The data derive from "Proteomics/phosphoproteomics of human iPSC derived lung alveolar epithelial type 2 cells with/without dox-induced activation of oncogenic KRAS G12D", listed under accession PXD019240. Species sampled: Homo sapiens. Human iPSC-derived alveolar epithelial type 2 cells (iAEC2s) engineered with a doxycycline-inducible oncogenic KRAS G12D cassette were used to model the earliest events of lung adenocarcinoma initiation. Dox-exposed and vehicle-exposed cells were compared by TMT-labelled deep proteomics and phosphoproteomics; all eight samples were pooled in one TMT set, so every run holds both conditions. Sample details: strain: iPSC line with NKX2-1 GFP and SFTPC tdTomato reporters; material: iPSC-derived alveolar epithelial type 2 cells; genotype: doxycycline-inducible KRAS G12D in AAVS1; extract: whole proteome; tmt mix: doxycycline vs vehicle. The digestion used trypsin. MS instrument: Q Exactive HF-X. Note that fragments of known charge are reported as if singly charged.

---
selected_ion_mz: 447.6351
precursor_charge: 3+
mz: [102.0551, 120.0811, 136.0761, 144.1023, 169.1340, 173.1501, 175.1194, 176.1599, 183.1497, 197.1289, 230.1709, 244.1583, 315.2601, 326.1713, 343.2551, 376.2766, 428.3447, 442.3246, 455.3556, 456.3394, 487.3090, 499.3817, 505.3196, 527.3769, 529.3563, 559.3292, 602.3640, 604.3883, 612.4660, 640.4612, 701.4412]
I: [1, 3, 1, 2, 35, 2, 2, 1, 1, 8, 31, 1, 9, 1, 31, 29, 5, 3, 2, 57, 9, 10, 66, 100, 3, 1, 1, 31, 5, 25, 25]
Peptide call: (tmt)-LLAIPVEK(tmt)
Confidence in the match: near certain, 99%
Next best: nothing close
Mass error: -0.7 ppm
Intensity explained: 96%
Backbone bonds with an ion: 7 of 7
Protein match: WD repeat and HMG-box DNA-binding protein 1 (WDHD1, O75717)
Location: 201-208
Precursor neutral mass: 1339.883 Da
Order not shown by the fragments: none
Identified fragments:
y1: 376.2766
y2: 505.3196
y3: 604.3883
y4: 701.4412
b1: 343.2551
b2: 456.3394
b3: 527.3769
b4: 640.4612
y2-H2O: 487.3090
y2-H2O++: 244.1583
a1: 315.2601
a2: 428.3447
a3: 499.3817
a4: 612.4660
PV-CO internal: 169.1340
PV internal: 197.1289
PVE internal: 326.1713
immonium E: 102.0551
cleaved tag: 230.1709